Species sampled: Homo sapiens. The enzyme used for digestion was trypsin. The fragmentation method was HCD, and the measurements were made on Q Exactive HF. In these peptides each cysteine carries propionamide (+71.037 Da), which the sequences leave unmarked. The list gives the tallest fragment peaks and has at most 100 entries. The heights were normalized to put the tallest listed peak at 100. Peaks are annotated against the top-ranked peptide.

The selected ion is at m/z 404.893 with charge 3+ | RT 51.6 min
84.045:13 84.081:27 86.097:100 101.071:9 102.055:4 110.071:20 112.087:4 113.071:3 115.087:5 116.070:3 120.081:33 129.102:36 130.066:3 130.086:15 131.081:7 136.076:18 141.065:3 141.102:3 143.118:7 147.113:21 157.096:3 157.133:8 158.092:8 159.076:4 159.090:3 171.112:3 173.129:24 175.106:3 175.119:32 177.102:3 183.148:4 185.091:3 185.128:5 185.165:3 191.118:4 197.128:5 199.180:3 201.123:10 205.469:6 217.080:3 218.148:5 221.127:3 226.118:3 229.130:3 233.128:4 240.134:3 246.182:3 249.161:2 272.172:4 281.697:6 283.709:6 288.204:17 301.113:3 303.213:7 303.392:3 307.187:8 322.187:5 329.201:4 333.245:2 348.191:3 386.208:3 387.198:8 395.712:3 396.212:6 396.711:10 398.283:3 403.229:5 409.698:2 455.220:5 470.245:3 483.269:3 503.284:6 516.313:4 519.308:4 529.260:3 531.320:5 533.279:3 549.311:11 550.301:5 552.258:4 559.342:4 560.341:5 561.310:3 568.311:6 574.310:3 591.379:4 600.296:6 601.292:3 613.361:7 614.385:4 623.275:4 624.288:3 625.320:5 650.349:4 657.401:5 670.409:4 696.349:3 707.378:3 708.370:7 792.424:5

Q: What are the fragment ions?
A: 175.119 [y1] | 288.204 [y2] | 403.229 [y3] | 516.313 [y4] | 613.361 [y5] | 307.187 [y5^2] | 157.096 [b3^2] | 529.260 [b5] | 600.296 [b6] | 158.092 [y1-NH3] | 792.424 [b8-H2O] | 396.711 [b8-H2O^2] | 84.045 [Imm-E-H2O] | 84.081 [Imm-K-NH3] | 86.097 [Imm-L/I] | 102.055 [Imm-E] | 112.087 [Imm-R-NH3]

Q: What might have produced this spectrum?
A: {"KPSESAPLDLR": "99%"}

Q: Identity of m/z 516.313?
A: m/z 516.313 is labelled y4, which refers to the last 4 residues (LDLR), charge 1+.

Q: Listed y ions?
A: y1, y2, y3, y4 and y5.

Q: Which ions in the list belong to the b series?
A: b3, b5 and b6.

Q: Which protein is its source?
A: Zinc finger CCCH domain-containing protein 6 (ZC3H6, P61129), residues 770 to 780.